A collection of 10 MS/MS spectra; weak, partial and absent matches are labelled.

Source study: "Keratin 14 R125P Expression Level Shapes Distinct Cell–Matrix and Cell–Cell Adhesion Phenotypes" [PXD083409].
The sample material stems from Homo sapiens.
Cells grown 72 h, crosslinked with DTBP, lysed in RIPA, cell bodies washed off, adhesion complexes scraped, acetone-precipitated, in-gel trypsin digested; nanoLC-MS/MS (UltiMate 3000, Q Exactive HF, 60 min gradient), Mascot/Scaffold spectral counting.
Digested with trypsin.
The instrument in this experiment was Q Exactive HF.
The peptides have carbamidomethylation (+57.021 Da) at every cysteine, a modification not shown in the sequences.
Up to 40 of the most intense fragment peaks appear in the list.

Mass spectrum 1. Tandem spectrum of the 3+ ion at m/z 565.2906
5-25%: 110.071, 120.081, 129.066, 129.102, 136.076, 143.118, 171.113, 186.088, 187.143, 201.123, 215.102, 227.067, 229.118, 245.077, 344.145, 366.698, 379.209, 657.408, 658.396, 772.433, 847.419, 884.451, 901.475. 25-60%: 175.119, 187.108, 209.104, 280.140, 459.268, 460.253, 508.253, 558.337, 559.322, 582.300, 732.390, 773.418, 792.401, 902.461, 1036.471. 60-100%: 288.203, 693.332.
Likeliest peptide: AHAVEGQVEDVVGN[Deamidated]LR
P(correct): 0.99
Other candidates: nothing close
Calculated mass: 1692.8431 Da; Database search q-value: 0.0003; Species: Homo sapiens; Order taken from the database: A1-H2, G6-Q7, G13-N14
Fragment matches: y1 at 175.12, y2 at 288.20, y4 at 460.25, y5 at 559.32, y6 at 658.40, y7 at 773.42, y8 at 902.46, b2 at 209.10, b3 at 280.14, b4 at 379.21, b5 at 508.25, b7 at 693.33, b8 at 792.40, b10 at 1036.47, y8-H2O at 884.45, int. AV-CO at 143.12, int. AV at 171.11, int. GQ at 186.09, int. DV-CO at 187.11, int. VE-CO at 201.12, int. DV at 215.10, int. ED-H2O at 227.07, int. VE at 229.12, int. ED at 245.08, int. VED at 344.15, imm H at 110.07

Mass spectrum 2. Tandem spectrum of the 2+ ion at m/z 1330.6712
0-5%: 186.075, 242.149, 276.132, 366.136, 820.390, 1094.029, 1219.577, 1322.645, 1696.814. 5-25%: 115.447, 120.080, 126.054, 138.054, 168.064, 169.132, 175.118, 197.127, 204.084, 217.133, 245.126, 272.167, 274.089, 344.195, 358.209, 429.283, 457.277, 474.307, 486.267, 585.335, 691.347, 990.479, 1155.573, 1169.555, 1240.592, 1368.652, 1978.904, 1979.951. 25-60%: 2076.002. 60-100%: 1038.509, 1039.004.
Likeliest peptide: VPFLQPPGQSQLQASYVEFRPSQG
P(correct): 0.90
Other candidates: nothing close
Calculated mass: 2659.3395 Da; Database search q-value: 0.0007; Species: Homo sapiens; Order taken from the database: V1-P2, P6-Q9, S10-L12, S15-V17, F19-G24
Fragment matches: y6 at 691.35, y7 at 820.39, y10 at 1169.56, y11 at 1240.59, y12 at 1368.65, y15 at 1696.81, y19 at 2076.00, y19 2+ at 1038.51, b2 at 197.13, b3 at 344.20, b4 at 457.28, b5 at 585.34, y20-NH3 2+ at 1094.03, a2 at 169.13, a4 at 429.28, int. PF-CO at 217.13, int. LQ at 242.15, int. PF at 245.13, int. PFL at 358.21, int. PFLQ at 486.27, imm F at 120.08, y19 2+ isotope at 1039.00

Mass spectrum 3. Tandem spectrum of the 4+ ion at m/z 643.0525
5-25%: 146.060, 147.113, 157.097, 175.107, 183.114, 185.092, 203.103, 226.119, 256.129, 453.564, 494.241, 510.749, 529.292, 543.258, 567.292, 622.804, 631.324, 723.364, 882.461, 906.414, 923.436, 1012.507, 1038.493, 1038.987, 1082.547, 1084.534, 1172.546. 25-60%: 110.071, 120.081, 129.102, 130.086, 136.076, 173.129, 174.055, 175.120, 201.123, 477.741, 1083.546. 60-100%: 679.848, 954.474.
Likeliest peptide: LNEHPSNNW[Dioxidation]SPQLSYFEYRR
P(correct): 0.40
Other candidates: nothing close
Fragment matches: y1 at 175.12, y7 2+ at 510.75, y8 2+ at 567.29, y9 2+ at 631.32, y10 2+ at 679.85, y10 3+ at 453.56, y11 2+ at 723.36, y16 2+ at 1038.49, b4 at 494.24, b8 at 906.41, y9-NH3 2+ at 622.80, imm H at 110.07, imm F at 120.08, imm Y at 136.08, y16 2+ isotope at 1038.99

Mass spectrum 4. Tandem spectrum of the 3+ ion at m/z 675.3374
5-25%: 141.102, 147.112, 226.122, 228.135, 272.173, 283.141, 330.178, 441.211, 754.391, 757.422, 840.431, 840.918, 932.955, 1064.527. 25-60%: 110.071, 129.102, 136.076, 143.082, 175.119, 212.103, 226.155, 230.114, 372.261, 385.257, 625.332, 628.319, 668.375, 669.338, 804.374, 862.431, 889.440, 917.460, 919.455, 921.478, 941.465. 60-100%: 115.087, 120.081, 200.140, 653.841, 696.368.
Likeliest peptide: AASASESALQTVIKEDLPR with a calcium ion in place of two protons (+37.947 Da); the site is not settled
P(correct): 0.40
Other candidates: nothing close
Fragment matches: y1 at 175.12, y2 at 272.17, y3 at 385.26, y6 at 757.42, y15 2+ at 862.43, y17 2+ at 941.47, b2 at 143.08, b3 at 230.11, y16-NH3 2+ at 889.44, y17-NH3 2+ at 932.96, b3-H2O at 212.10, b4-H2O at 283.14, a2 at 115.09, prec-H2O 3+ at 669.34

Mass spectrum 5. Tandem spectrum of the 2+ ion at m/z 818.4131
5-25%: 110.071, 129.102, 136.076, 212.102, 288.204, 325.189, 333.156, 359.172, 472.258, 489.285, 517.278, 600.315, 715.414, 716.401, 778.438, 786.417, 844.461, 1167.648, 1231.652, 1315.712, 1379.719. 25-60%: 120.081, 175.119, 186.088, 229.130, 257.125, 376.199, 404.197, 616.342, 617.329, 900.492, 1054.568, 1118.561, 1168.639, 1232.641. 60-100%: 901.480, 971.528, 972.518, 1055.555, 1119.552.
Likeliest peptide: AGGAFLM[Oxidation]AGQVAEQ[Deamidated]LR
P(correct): 0.65
Other candidates: AGGAFLM[Oxidation]AGQ[Deamidated]VAEQLR, 0.35
Species: Homo sapiens
Fragment matches under the best match: y1 at 175.12, y2 at 288.20, y5 at 617.33, y6 at 716.40, y7 at 844.46, y8 at 901.48, y9 at 972.52, y10 at 1119.55, y11 at 1232.64, y12 at 1379.72, b3 at 186.09, b4 at 257.13, b5 at 404.20, b6 at 517.28, y10-CH4SO at 1055.56, y11-CH4SO at 1168.64, y12-CH4SO at 1315.71, b7-CH4SO at 600.32, a4 at 229.13, a5 at 376.20, a6 at 489.29, prec-CH4SO 2+ at 786.42, int. GGAF at 333.16, imm F at 120.08

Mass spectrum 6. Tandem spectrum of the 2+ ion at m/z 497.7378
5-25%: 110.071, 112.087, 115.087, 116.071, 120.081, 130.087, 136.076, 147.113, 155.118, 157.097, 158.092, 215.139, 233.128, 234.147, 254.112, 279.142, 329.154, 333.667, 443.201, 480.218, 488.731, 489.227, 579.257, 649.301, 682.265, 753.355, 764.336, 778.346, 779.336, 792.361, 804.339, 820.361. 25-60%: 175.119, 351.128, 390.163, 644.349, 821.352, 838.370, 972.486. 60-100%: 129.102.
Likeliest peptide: GVGDAINNGR with a sodium ion in place of a proton (+21.982 Da); the site is not settled
P(correct): 0.35
Other candidates: nothing close
Fragment matches: y1 at 175.12, y6 at 644.35, y8 at 838.37, b2 at 157.10, b4 at 351.13, b7 at 649.30, b9 at 820.36, y1-NH3 at 158.09, y3-NH3 at 329.15, y4-NH3 at 443.20, y7-NH3 at 764.34, y8-NH3 at 821.35, a2 at 129.10, a9 at 792.36, prec-H2O 2+ at 488.73, prec-NH3 2+ at 489.23, imm R-NH3 at 112.09

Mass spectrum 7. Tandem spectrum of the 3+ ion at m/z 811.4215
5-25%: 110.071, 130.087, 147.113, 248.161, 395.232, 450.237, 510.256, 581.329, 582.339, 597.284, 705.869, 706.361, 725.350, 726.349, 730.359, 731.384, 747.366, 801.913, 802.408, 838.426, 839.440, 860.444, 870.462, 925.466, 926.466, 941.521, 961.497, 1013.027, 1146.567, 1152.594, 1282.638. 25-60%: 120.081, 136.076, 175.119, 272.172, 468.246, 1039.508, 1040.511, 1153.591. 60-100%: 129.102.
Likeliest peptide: VPTQPHAPIPTFGQTIQT[Formyl]TVDR
P(correct): 0.20
Other candidates: VPTQPHAPIPTFGQTIQTT[Formyl]VDR, 0.20
Fragment matches under the best match: y1 at 175.12, y6 at 747.37, y7 at 860.44, y8 at 961.50, y10 at 1146.57, b7 at 731.38, b9 at 941.52, imm H at 110.07, imm F at 120.08

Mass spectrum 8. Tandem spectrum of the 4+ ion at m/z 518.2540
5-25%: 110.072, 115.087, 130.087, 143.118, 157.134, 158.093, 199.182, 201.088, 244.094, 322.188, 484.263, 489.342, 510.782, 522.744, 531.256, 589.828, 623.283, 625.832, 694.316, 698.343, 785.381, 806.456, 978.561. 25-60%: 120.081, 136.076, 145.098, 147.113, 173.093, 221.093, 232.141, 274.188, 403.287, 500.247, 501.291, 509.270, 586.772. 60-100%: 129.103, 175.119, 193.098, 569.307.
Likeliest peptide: GYLNKDTHDQLSEPS[Dehydrated]EVR
P(correct): 0.25
Other candidates: GYLNKDTHDQLSEPSE[Dehydrated]VR, 0.15
Fragment matches under the best match: y1 at 175.12, y2 at 274.19, y5 at 569.31, y6 at 698.34, y7 at 785.38, b2 at 221.09, b9 2+ at 522.74, b10 2+ at 586.77, y1-NH3 at 158.09, a2 at 193.10, imm H at 110.07, imm Y at 136.08

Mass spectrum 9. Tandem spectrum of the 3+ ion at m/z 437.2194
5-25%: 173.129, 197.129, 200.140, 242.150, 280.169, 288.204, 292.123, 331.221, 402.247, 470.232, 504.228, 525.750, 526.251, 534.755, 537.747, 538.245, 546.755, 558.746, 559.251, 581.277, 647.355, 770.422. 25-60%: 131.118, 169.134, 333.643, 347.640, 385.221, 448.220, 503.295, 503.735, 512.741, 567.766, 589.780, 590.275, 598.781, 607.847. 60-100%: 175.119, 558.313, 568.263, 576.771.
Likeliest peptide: IQEVGEITNLR with a calcium ion in place of two protons (+37.947 Da); the site is not settled
P(correct): 0.90
Other candidates: nothing close
Species: Homo sapiens
Fragment matches: y1 at 175.12, y2 at 288.20, y3 at 402.25, y4 at 503.30, y8 2+ at 470.23, y9 2+ at 534.76, y10 2+ at 598.78, b2 at 242.15, y3-NH3 at 385.22, y9-H2O 2+ at 525.75, y10-H2O 2+ at 589.78, y10-NH3 2+ at 590.28, y9-H2O 2+ isotope at 526.25

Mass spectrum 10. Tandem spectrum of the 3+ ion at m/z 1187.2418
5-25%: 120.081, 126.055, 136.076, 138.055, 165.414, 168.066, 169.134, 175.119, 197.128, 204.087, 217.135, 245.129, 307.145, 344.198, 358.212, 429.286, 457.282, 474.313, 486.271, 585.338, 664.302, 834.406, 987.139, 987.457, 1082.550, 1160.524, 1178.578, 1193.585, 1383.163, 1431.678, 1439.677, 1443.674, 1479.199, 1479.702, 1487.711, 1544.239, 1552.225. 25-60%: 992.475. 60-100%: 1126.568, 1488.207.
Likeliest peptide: VPFLQPP[Oxidation]GQSQLQASYVEFRPSQGCSPGYYR
P(correct): 0.25
Other candidates: VPFLQPPGQSQLQASYVEFRPSQGCSP[Oxidation]GYYR, 0.10
Fragment matches under the best match: y1 at 175.12, y24 2+ at 1383.16, y25 2+ at 1439.68, y26 2+ at 1488.21, y27 2+ at 1552.23, b2 at 197.13, b3 at 344.20, b4 at 457.28, b5 at 585.34, y26-H2O 2+ at 1479.20, y26-NH3 2+ at 1479.70, b11-NH3 at 1178.58, a2 at 169.13, a4 at 429.29, int. PF-CO at 217.14, int. PF at 245.13, int. PFL at 358.21, int. PFLQ at 486.27, imm F at 120.08, imm Y at 136.08